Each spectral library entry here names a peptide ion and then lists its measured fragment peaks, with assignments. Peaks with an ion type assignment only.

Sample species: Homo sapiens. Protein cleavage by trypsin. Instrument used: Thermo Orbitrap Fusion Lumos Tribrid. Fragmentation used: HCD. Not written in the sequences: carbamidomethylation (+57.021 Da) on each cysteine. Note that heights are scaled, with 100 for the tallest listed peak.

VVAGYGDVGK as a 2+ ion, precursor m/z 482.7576
84.080  24 imm. K-NH3
129.102  38 y1-H2O
130.086  17 y1-NH3
136.075  25 imm. Y
147.112  34 y1
171.149  100 a2
199.144  24 b2
204.134  22 y2
303.202  23 y3
475.255  13 y5
695.343  10 y7
749.345  43 y8-NH3
766.381  17 y8
Match probability: 99%